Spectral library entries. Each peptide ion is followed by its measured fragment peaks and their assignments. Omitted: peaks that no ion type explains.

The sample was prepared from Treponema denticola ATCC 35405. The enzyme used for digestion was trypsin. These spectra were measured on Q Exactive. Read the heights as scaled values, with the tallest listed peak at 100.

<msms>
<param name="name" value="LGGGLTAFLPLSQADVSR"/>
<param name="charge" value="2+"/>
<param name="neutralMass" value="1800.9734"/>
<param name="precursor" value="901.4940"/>
<mz_values>120.081 175.119 183.149 211.144 228.134 257.160 262.151 285.155 320.160 361.219 476.245 481.277 547.284 552.315 612.298 699.383 762.372 954.500 955.487 972.510 1085.594 1232.662 1303.699 1404.747</mz_values>
<intensity_values>11 12 6 5 5 20 6 18 7 31 4 4 5 7 7 6 9 5 5 100 28 31 21 21</intensity_values>
<assignment>"imm. F" "y1" "int LP-CO" "int LP" "b3" "a4" "y2" "b4" "int TAF" "y3" "y4" "b6-H2O" "y5" "b7-H2O" "int PLSQAD" "b8-H2O" "y7" "y9-H2O" "y9-NH3" "y9" "y10" "y11" "y12" "y13"</assignment>
</msms>
Confidence: 0.99

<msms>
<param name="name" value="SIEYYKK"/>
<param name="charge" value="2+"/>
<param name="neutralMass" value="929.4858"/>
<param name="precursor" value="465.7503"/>
<mz_values>129.102 130.086 136.076 147.113 173.128 201.123 215.140 243.134 257.197 258.181 265.118 275.102 275.208 292.165 293.113 356.687 438.270 584.274 601.334 712.366 730.376</mz_values>
<intensity_values>47 4 18 6 100 10 1 1 3 1 9 2 13 14 10 2 6 2 6 4 10</intensity_values>
<assignment>"y1-H2O" "y1-NH3" "imm. Y" "y1" "a2" "b2" "int IE-CO" "int IE" "y2-H2O" "y2-NH3" "int EY-CO" "int EY-H2O" "y2" "int YK" "int EY" "y5-H2O^2" "y3" "int EYYK" "y4" "y5-H2O" "y5"</assignment>
</msms>
Confidence: 0.99

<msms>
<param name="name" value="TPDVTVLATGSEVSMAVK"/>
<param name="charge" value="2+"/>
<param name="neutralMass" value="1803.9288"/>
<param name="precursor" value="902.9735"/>
<mz_values>129.102 147.113 171.113 187.108 199.108 201.123 213.087 246.181 290.117 296.124 312.156 314.135 317.218 385.208 395.192 413.203 448.259 496.240 514.251 535.291 595.309 613.320 634.363 907.456 1008.503 1079.538 1192.626 1392.741</mz_values>
<intensity_values>17 18 24 13 25 13 69 11 13 17 50 100 16 40 49 43 18 42 21 32 21 11 15 16 22 26 26 12</intensity_values>
<assignment>"y1-H2O" "y1" "a2" "int VS" "b2" "int VT" "int PD" "y2" "int SMA" "b3-H2O" "int PDV" "b3" "y3" "a4" "b4-H2O" "b4" "y4" "b5-H2O" "b5" "y5" "b6-H2O" "b6" "y6" "y9" "y10" "y11" "y12" "y14"</assignment>
</msms>
Confidence: 0.99

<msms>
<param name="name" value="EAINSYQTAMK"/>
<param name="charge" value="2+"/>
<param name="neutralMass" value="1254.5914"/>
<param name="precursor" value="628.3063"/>
<mz_values>129.102 130.086 136.076 147.113 173.092 183.076 201.087 202.081 212.103 228.134 230.114 278.153 292.129 349.190 450.238 561.275 578.300 741.359 828.390 942.436</mz_values>
<intensity_values>59 28 100 49 44 22 41 9 8 15 6 16 7 15 22 7 8 9 11 10</intensity_values>
<assignment>"y1-H2O" "y1-NH3" "imm. Y" "y1" "a2" "b2-H2O" "b2" "int NS" "int QT-H2O" "int IN" "int QT" "y2" "int YQ" "y3" "y4" "y5-NH3" "y5" "y6" "y7" "y8"</assignment>
</msms>
Confidence: 0.99

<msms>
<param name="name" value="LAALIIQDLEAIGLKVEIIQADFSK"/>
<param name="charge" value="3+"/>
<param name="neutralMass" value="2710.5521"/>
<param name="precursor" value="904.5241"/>
<mz_values>120.081 129.102 130.086 147.113 157.133 185.128 199.180 227.175 229.118 234.144 242.149 244.092 256.165 298.211 341.254 357.176 358.157 369.248 381.212 429.198 454.337 482.333 496.238 567.276 695.332 808.418 921.500 1115.617 1149.611 1277.707 1447.812 1560.895</mz_values>
<intensity_values>19 17 6 10 30 74 16 15 8 13 13 10 100 19 27 19 7 41 16 8 7 10 10 12 10 11 7 7 11 10 22 6</intensity_values>
<assignment>"imm. F" "y1-H2O" "y1-NH3" "y1" "a2" "b2" "int LI-CO" "int LI" "int DL" "y2" "int IQ" "int QD" "b3" "int ALI" "a4" "int IQD" "int DLE" "b4" "y3" "int DLEA" "a5" "b5" "y4" "y5" "y6" "y7" "y8" "y20^2" "y10" "y11" "y13" "y14"</assignment>
</msms>
Confidence: 0.99

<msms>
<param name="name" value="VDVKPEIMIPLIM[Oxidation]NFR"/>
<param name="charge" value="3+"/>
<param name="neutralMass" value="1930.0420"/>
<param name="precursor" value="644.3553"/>
<mz_values>120.081 175.119 215.103 314.171 324.227 340.186 419.206 421.748 436.230 453.747 468.283 471.224 519.267 583.267 632.351 668.364 696.350 745.434 781.446 809.433 842.487 906.487 912.484</mz_values>
<intensity_values>11 15 8 6 6 33 4 4 8 16 8 18 18 11 33 9 23 21 25 12 100 29 18</intensity_values>
<assignment>"imm. F" "y1" "b2" "b3" "int IPL" "int PEI" "y3-NH3" "y7-CH4SO^2" "y3" "y7^2" "int KPEI" "int PEIM" "y4-CH4SO" "y4" "y10^2" "b6" "y5" "y6-CH4SO" "b7" "y6" "y7-CH4SO" "y7" "b8"</assignment>
</msms>
Confidence: 0.99